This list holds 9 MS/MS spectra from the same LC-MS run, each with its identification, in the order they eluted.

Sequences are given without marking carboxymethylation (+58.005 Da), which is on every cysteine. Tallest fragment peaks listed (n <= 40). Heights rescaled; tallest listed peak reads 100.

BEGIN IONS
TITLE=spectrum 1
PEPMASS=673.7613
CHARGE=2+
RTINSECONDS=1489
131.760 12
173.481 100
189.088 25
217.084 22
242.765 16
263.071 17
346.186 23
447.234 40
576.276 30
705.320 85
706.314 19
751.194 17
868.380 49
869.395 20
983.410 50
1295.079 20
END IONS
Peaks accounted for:
a2 189.088
b2 217.084
internal M[+15.9949]D 263.071
y3 346.186
y4 447.234
y5 576.276
y6 705.320
y7 868.380
y8 983.410
ID: SEM[+15.9949]DYEETGNR
Confidence: 99%
Species: Mytilus edulis | Order not shown by the fragments: S1-E2, G9-R11

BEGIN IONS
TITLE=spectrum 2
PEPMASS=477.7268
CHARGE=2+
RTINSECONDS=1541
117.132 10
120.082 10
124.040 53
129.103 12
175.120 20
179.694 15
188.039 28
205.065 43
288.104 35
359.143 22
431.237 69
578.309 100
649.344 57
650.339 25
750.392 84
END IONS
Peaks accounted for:
imm(F) 120.082
y1 175.120
b2 205.065
b3-H2O 288.104
b4-H2O 359.143
y4 431.237
y5 578.309
y6 649.344
y7 750.392
ID: GM[+15.9949]TAFGAQR
Confidence: 99%
Species: Mytilus edulis | Order not shown by the fragments: G1-M2, G6-Q8

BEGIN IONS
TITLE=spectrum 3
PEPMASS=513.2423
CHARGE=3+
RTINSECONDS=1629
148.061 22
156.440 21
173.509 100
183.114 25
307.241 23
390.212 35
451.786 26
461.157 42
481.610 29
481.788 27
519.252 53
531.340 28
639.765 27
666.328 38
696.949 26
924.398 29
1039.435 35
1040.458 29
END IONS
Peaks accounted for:
y3 390.212
y4 519.252
y5 666.328
y7 924.398
y8 1039.435
ID: LQEKDEEFENTR
Confidence: 90%
Species: Mytilus edulis | Order not shown by the fragments: L1-K4, N10-R12

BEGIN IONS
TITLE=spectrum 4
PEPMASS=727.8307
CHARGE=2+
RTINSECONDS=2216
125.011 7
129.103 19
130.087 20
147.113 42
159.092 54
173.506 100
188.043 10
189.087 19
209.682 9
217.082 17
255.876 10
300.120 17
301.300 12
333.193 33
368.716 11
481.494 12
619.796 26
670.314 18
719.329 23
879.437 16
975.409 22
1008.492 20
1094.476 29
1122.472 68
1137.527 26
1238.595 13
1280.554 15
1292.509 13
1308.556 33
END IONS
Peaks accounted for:
y1-H2O 129.103
y1-NH3 130.087
y1 147.113
imm(W) 159.092
a2 189.087
b2 217.082
b3-H2O 300.120
y2 333.193
y9²⁺ 619.796
y10²⁺ 670.314
parent-NH3²⁺ 719.329
y6 879.437
b8 975.409
y7 1008.492
a9 1094.476
b9 1122.472
y8 1137.527
y9 1238.595
a10 1280.554
b10 1308.556
ID: DTTEENREFWK
Confidence: 99%
Species: Mytilus edulis | Order not shown by the fragments: N6-E8

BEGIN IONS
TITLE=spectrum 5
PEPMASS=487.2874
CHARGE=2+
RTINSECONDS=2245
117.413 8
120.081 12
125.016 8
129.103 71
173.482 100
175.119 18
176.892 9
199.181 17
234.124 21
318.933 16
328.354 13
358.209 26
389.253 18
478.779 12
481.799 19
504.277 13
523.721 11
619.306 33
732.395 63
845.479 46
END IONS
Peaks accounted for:
y1 175.119
y3 389.253
parent-NH3²⁺ 478.779
y4 504.277
y5 619.306
y6 732.395
y7 845.479
ID: KLIDDLTR
Confidence: 99%
Order not shown by the fragments: L6-T7

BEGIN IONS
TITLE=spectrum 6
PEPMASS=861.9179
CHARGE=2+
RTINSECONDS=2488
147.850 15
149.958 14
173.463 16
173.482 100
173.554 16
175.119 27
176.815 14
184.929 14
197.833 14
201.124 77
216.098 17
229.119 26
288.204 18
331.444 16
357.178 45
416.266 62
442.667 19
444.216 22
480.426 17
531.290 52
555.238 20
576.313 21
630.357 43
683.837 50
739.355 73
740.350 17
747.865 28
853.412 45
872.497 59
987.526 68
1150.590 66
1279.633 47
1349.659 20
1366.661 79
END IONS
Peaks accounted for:
y1 175.119
a2 201.124
internal QS 216.098
b2 229.119
y2 288.204
b3 357.178
y3 416.266
y4 531.290
b5-H2O 555.238
y5 630.357
y11²⁺ 683.837
y12-NH3²⁺ 739.355
y12²⁺ 747.865
parent-NH3²⁺ 853.412
y7 872.497
y8 987.526
y9 1150.590
y10 1279.633
y11 1366.661
ID: DIQSEYDNKVDQLR
Confidence: 99%
Species: Mytilus edulis | Order not shown by the fragments: D1-I2, N8-K9

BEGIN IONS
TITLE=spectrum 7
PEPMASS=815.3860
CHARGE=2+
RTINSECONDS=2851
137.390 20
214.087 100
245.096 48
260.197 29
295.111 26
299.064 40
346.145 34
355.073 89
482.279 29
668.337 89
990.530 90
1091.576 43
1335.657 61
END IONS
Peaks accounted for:
internal M[+15.9949]P 245.096
y2 260.197
b2 295.111
internal PM[+15.9949]T 346.145
y12²⁺ 668.337
y9 990.530
y10 1091.576
y12 1335.657
ID: FM[+15.9949]PM[+15.9949]TPGAYNIDIK
Confidence: 90%
Species: Mytilus edulis | Order not shown by the fragments: F1-M2, P3-M4, P6-D12, I13-K14

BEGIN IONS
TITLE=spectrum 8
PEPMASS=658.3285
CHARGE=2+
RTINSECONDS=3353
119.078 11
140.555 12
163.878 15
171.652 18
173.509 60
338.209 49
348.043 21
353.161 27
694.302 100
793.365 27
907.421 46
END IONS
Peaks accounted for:
b3 338.209
y6 694.302
y7 793.365
y8 907.421
ID: [-17.0265]-QLLANVTSDESR
Confidence: 90%
Species: Mytilus edulis | Order not shown by the fragments: Q1-L3, T7-R12

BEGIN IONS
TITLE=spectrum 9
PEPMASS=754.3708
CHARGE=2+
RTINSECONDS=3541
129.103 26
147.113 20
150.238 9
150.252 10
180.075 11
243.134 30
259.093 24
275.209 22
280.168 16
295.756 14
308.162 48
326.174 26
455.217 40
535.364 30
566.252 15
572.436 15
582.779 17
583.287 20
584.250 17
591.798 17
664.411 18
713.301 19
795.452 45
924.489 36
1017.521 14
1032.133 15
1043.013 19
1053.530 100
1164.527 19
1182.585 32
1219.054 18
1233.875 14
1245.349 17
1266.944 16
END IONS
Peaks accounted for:
y1-H2O 129.103
y1 147.113
internal LE 243.134
internal EE 259.093
y2 275.209
b3-H2O 308.162
b3 326.174
b4 455.217
y4 535.364
b5-H2O 566.252
y9-H2O²⁺ 582.779
y9-NH3²⁺ 583.287
b5 584.250
y9²⁺ 591.798
y5 664.411
b6 713.301
y6 795.452
y7 924.489
y8 1053.530
y9 1182.585
ID: [-17.0265]-QTLEEEMEFLKK
Confidence: 99%
Species: Mytilus edulis | Order not shown by the fragments: Q1-L3, F9-L10

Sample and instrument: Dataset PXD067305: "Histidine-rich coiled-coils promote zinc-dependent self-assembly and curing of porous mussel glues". Taxon: Mytilus edulis. Digest: trypsin. Spectra from Orbitrap Fusion.